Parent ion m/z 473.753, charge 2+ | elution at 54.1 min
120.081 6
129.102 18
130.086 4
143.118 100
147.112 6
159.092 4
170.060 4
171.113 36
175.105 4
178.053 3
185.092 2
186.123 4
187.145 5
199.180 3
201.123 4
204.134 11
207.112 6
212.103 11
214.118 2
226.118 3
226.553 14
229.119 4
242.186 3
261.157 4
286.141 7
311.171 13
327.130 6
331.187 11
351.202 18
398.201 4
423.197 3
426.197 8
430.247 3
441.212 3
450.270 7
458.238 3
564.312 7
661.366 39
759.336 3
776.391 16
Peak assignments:
147.112  y1 +K
204.134  y2 +G
351.202  y3 +F
450.270  y4 +V
564.312  y5 +N
661.366  y6 +P
331.187  y6^2
776.391  y7 +D
171.113  b2 +GL
286.141  b3 +D
129.102  y1-18
130.086  y1-17
186.123  y2-18
143.118  a2
201.123  internal LD-28
212.103  internal PN
214.118  internal NV
229.119  internal LD
311.171  internal PNV
327.130  internal DPN
426.197  internal DPNV
458.238  internal PNVF
120.081  F immonium
Possible identities:
  GLDPNVFGK, probability 99%
Mods: none | Intensity explained: 83% | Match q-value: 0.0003 | Neutral mass: 945.491 Da

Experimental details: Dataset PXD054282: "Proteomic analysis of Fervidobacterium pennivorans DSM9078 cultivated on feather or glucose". The analysed material came from Fervidobacterium pennivorans DSM 9078. Conditions of this sample: strain: DSM 9078; genome: CP003260. Digestion enzyme: trypsin. Spectra from Orbitrap Exploris 480.